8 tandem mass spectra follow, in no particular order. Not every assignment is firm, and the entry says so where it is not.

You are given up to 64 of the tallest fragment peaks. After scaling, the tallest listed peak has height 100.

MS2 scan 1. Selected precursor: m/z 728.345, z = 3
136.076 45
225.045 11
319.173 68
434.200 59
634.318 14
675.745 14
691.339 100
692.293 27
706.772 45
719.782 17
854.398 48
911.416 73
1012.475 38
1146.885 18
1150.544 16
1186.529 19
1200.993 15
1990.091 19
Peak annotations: y7 (691.34); y9 (911.42); y3 (319.17); y4 (434.20); y8 (854.40); Y immonium (136.08); y10 (1012.48); y12 (1186.53); y6 (634.32)
Sequence: LSSPGGSLNSPSSTGYGSIN(deam)GSR (0.90)
Modified residues: deamidation on N20
Molecular formula: C89H143N27O37
Calculated monoisotopic mass: 2182.0138 Da
Intensity explained: 72%

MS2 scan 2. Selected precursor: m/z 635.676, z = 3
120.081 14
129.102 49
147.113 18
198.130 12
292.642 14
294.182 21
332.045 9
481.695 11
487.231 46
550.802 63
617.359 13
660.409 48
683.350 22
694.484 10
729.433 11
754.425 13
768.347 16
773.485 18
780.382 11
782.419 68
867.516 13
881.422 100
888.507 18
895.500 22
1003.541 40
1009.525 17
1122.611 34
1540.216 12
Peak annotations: y7 (881.42); b7 (782.42); y1-18 (129.10); b4 (487.23); y9 (1122.61); b8 (895.50); b6 (683.35); y2 (294.18); y1 (147.11); y8 (1009.53); y6 (768.35); F immonium (120.08); b5^2 (292.64); a7 (754.43)
Sequence: SRENPVVLKLESEEFK via the M+1 peak (0.99)
Modified residues: none
Molecular formula: C84H138N22O28
Calculated monoisotopic mass: 1903.0051 Da
Intensity explained: 61%

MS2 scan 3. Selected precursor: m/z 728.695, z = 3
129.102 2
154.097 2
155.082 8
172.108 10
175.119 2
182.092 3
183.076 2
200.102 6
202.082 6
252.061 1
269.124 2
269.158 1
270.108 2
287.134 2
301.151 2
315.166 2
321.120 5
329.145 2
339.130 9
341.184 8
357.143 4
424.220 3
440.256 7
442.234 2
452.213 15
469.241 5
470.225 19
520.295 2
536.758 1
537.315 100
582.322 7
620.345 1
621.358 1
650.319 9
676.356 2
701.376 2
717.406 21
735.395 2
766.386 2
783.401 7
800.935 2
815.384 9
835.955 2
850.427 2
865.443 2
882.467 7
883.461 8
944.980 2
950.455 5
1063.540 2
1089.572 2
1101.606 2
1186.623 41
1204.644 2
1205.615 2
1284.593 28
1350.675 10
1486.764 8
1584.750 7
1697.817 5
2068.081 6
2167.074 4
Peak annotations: y5 (537.32); y11-98 (1186.62); y11 (1284.59); y7-98 (717.41); b5-17 (470.23); y3^2 (172.11); y7 (815.38); b9-17 (883.46); y14-98 (1486.76); b9-18 (882.47); y4 (440.26); y14 (1584.75); b8-18 (783.40); b6-18 (582.32); internal SN (202.08); b2 (200.10); b5-18 (469.24); y15 (1697.82); b4-17 (357.14); b2-18 (182.09); internal ISN (315.17); internal SNV (301.15); b13-18^2 (676.36); b2-17 (183.08); b3 (287.13); y5-17 (520.30); b3-17 (270.11); y1 (175.12); y10-98 (1089.57); b3-18 (269.12); y5^2 (269.16); y9^2 (536.76); y6-98 (620.35)
Sequence: QASSLISNVPDKEPT(ph)PPPAR (0.98)
Modified residues: phosphorylation on T15
Molecular formula: C91H151N26O34P
Calculated monoisotopic mass: 2183.0624 Da
Intensity explained: 74%

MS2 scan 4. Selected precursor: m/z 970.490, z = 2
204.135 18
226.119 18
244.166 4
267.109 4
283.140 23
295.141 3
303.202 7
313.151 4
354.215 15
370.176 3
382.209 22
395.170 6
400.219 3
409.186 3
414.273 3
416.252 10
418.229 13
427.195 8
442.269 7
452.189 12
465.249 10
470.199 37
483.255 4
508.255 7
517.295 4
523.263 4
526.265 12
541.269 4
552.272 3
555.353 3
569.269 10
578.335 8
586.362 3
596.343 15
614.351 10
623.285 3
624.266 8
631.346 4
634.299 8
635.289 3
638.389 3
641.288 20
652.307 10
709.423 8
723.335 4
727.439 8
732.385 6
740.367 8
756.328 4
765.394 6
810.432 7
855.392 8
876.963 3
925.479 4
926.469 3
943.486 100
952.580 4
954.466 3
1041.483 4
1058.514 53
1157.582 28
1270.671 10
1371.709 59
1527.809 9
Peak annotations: y9 (943.49); y13 (1371.71); y10 (1058.51); b5 (470.20); y11 (1157.58); internal PQG (283.14); internal PQGV (382.21); internal PNTNVD (641.29); internal PQ (226.12); y2 (204.14); internal PQGVTL (596.34); y4 (418.23); b5-18 (452.19); internal PNTNV (526.27); y12 (1270.67); b7-18 (652.31); b6 (569.27); y15 (1527.81); internal PNTN (427.20); y3 (303.20); b4-18 (395.17); b8-18 (765.39); y7 (732.39); internal PQGVT (483.26); y9-18 (925.48); internal SPQ (313.15); y10-17 (1041.48); b3-18 (267.11); y5 (517.30); y6 (631.35); internal SPQG (370.18); y4-18 (400.22); y9-17 (926.47); y17^2 (876.96); internal SPQ-18 (295.14)
Sequence: (carb)-GSPQGVTLVDPNTNVDVGK (0.85); else none of these (0.15)
Modified residues: carbamylation on the N-terminus
Molecular formula: C81H134N24O31
Calculated monoisotopic mass: 1938.9647 Da
Intensity explained: 76%

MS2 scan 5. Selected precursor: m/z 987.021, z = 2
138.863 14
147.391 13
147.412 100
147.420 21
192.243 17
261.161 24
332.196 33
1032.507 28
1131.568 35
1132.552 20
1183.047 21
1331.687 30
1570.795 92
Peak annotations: y16 (1570.80); y11 (1131.57); b3 (332.20); y13 (1331.69); y10 (1032.51); b2 (261.16)
Sequence: IFAAPAASIVN(deam)DDAASGILR (0.75); else none of these (0.25)

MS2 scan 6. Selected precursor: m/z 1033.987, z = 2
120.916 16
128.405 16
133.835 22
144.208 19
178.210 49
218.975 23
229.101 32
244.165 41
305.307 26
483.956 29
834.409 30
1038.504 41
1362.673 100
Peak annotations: y14 (1362.67); y10 (1038.50); y2 (244.17); internal PM (229.10); y8 (834.41)
Sequence: NAPMYQPGAVGFN(deam)MSTGVPK (0.55); else none of these (0.45)

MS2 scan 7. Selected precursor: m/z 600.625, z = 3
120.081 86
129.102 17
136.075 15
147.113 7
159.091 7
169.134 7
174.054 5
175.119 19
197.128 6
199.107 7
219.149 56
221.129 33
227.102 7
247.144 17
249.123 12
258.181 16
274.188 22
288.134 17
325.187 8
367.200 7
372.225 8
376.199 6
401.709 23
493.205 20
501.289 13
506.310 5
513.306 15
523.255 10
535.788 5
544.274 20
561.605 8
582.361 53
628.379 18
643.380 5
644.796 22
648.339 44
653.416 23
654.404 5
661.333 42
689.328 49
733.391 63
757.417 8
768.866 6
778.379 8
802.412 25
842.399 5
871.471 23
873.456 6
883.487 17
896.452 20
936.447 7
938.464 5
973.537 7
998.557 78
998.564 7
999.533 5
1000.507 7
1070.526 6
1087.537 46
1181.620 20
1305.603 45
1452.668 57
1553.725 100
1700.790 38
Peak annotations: y12 (1553.73); F immonium (120.08); y11 (1452.67); a2 (219.15); y9 (1087.54); y10 (1305.60); y13 (1700.79); internal FT-28 (221.13); y7 (871.47); y10-17^2 (644.80); y2 (274.19); y9^2 (544.27); y1 (175.12); y5 (628.38); b2 (247.14); internal FT (249.12); y6 (757.42); internal PE-28 (199.11); W immonium (159.09); internal PE (227.10); y8 (1000.51)
Sequence: VFTFW(diox)SENEKPEVR (0.90)
Modified residues: dioxidation on W5
Molecular formula: C82H118N20O26
Calculated monoisotopic mass: 1798.8526 Da
Intensity explained: 47%

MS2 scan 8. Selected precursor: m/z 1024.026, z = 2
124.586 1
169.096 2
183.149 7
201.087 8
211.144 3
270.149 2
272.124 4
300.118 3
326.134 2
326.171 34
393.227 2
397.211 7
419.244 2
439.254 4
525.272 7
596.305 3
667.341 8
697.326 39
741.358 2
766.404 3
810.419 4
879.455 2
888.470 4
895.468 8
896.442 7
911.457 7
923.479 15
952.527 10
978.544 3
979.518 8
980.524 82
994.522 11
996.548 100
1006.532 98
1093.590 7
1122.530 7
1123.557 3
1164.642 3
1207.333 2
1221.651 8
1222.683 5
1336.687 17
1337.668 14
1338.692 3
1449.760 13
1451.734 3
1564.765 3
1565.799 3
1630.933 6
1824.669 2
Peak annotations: y13 (1336.69); y18^2 (923.48); y14 (1449.76); y9 (994.52); y8 (895.47); b2 (201.09); y6 (667.34); y12 (1221.65); y4 (525.27); y10 (1093.59); b3 (272.12); y15 (1564.77); y7 (766.40); y11 (1164.64); y5 (596.31); y17-17^2 (879.46)
Sequence: AEAPLDLN(deam)GAVVEVAANYTK via the M+1 peak (0.90)
Modified residues: deamidation on N8
Molecular formula: C90H144N22O32
Calculated monoisotopic mass: 2045.0317 Da
Intensity explained: 20%

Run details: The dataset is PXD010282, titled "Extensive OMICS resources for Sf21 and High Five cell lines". Species in the dataset: Spodoptera frugiperda and Trichoplusia ni. The digest was prepared with trypsin. Fragment m/z values are singly charged equivalents where a charge could be assigned, and as recorded otherwise.